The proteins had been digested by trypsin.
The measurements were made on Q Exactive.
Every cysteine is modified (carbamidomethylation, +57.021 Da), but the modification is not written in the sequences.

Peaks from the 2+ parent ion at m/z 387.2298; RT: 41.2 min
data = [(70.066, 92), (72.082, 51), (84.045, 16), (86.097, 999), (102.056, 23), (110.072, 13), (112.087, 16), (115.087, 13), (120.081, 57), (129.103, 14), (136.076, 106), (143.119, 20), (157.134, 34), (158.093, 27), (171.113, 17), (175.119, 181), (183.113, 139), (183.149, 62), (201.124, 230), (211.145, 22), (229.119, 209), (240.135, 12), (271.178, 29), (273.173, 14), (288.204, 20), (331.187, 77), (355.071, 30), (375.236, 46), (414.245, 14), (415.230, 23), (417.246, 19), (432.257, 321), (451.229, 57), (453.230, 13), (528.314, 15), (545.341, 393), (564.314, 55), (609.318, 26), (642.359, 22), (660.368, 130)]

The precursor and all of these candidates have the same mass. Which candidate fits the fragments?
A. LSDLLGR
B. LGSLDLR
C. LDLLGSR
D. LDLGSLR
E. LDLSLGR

D, LDLGSLR.

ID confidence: confident, 99%
Assigned peaks: y1+ (175.119) | y2+ (288.204) | y3+ (375.236) | y4+ (432.257) | y5+ (545.341) | y5++ (273.173) | y6+ (660.368) | b2+ (229.119) | y1-NH3+ (158.093) | y2-NH3+ (271.178) | y4-H2O+ (414.245) | y4-NH3+ (415.230) | y5-NH3+ (528.314) | y6-H2O+ (642.359) | a2+ (201.124) | int. LG-CO (143.119) | int. LG (171.113) | imm(L/I) (86.097) | imm(R-NH3) (112.087)